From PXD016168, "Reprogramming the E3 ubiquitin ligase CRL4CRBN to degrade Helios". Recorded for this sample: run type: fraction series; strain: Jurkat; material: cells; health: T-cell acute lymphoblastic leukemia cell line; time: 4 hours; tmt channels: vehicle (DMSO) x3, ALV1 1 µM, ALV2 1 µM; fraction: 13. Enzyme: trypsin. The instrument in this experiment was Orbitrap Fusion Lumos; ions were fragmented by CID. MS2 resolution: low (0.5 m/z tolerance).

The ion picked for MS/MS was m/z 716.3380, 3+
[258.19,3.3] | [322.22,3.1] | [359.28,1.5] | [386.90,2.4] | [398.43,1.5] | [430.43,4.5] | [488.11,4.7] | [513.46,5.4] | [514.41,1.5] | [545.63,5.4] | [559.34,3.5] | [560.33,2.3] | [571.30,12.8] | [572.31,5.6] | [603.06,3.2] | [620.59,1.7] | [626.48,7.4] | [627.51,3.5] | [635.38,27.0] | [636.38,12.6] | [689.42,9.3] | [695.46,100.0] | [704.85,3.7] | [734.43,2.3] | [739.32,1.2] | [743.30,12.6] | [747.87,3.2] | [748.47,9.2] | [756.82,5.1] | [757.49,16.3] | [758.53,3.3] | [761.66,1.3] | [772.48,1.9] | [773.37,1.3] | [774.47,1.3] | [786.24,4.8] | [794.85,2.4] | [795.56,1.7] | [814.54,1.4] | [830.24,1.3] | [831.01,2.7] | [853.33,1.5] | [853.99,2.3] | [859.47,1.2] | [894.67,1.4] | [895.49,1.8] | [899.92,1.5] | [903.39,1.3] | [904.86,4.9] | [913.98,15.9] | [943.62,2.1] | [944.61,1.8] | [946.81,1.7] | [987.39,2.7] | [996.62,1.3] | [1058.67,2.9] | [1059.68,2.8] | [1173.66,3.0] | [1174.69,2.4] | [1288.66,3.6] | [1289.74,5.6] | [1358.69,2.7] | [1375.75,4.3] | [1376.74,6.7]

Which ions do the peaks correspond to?
- 322.22: y2+ +M[+15.9949]R
- 635.38: y5+ +PSE
- 386.90: y6++ +H
- 859.47: y7+ +S
- 430.43: y7++
- 603.06: y10++ +DDD
- 695.46: y12++ +GE
- 513.46: b3+ +[+229.1629]-GII
- 626.48: b4+ +I
- 757.49: b5+ +M
- 814.54: b6+ +G
- 943.62: b7+ +E
- 1058.67: b8+ +D
- 1173.66: b9+ +D
- 1288.66: b10+ +D
- 1375.75: b11+ +S
- 756.82: b12++ +H
- 747.87: b12-H2O++
- 514.41: b3+ M+1
- 627.51: b4+ M+1
- 636.38: y5+ M+1
- 758.53: b5+ M+1
- 1174.69: b9+ M+1

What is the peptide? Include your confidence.
[+229.1629]-GIIIMGEDDDSHPSEM[+15.9949]R, 99%

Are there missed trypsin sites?
The peptide contains none.